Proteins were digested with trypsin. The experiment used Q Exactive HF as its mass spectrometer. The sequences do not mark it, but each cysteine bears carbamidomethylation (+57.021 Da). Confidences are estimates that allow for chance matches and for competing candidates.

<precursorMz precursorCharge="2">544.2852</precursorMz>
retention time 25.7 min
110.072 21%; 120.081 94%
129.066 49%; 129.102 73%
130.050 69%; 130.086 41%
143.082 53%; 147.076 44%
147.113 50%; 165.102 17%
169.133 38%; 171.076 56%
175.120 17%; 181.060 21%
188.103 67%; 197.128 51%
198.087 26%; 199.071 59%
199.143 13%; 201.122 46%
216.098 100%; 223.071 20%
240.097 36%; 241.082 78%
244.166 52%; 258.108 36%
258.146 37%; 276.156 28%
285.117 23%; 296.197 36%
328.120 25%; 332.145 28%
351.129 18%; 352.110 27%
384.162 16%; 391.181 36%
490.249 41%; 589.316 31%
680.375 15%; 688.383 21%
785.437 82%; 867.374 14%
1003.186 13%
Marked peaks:
  147.11 y1
  276.16 y2
  391.18 y3
  490.25 y4
  589.32 y5
  688.38 y6
  785.44 y7
  216.10 b2
  129.10 y1-H2O
  130.09 y1-NH3
  258.15 y2-H2O
  198.09 b2-H2O
  199.07 b2-NH3
  285.12 b3-H2O
  188.10 a2
  296.20 int. PVV
Ranked matches: {"NTSPVVVDEK": "99%"}
Modified residues: none
Molecular formula: C46H78N12O18
Calculated monoisotopic mass: 1086.5557 Da
Precursor error: +0.1 ppm
Explained intensity: 44%
Bonds covered: 8 of 9
Protein match: Putative signal peptide protein (L292_2636, S7WT74)
Species: Acinetobacter junii
Neutral mass: 1086.556 Da
Stretches of unproven order: N1-T2